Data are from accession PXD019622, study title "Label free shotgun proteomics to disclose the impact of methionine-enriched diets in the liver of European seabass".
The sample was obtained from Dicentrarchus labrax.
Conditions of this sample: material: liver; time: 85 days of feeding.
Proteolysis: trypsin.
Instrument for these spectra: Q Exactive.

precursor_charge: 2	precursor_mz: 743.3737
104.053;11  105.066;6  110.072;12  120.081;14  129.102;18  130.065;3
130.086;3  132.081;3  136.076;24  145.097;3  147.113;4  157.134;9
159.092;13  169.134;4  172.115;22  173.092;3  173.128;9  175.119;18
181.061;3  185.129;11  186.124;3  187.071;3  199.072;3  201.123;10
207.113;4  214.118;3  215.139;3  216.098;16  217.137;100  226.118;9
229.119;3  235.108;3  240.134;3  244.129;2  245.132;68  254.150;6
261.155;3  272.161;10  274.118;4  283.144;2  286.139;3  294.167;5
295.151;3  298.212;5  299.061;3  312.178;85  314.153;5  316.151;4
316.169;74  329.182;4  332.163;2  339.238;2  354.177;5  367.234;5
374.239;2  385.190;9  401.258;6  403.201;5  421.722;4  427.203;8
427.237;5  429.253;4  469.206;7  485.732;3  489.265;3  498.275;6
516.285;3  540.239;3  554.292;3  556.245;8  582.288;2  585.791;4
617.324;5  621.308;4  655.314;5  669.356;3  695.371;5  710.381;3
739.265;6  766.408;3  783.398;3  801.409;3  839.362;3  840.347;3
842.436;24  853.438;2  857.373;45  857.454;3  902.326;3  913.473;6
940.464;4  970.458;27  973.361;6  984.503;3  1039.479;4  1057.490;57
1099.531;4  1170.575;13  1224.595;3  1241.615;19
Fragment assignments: 175.119 y1 +R | 312.178 y2 +H | 427.203 y3 +D | 556.245 y4 +E | 655.314 y5 +V | 857.373 y7 +DS | 970.458 y8 +I | 485.732 y8(2+) | 1057.490 y9 +S | 1170.575 y10 +L | 585.791 y10(2+) | 1241.615 y11 +A | 621.308 y11(2+) | 245.132 b2 +MI | 316.169 b3 +A | 429.253 b4 +L | 516.285 b5 +S | 294.167 y2-18 | 295.151 y2-17 | 839.362 y7-18 | 840.347 y7-17 | 1039.479 y9-18 | 1224.595 y11-17 | 498.275 b5-18 | 217.137 a2 | 401.258 a4 | 157.134 int(IA-28) | 173.128 int(LS-28) | 185.129 int(IA) | 201.123 int(LS) | 229.119 int(ID) | 254.150 int(ALS-18) | 272.161 int(ALS) | 298.212 int(IAL) | 316.151 int(SID) | 104.053 imm. M | 110.072 imm. H
Sequences that fit: {"MIALSIDSVEDHR": "firm, 99%"}
Mods: none | Chemical formula: C62H104N18O22S | Theoretical neutral mass: 1484.7293 Da | Explained intensity: 66% | Bonds covered: 10 of 12 | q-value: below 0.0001 | Residues the ladder does not order: M1-I2, D7-S8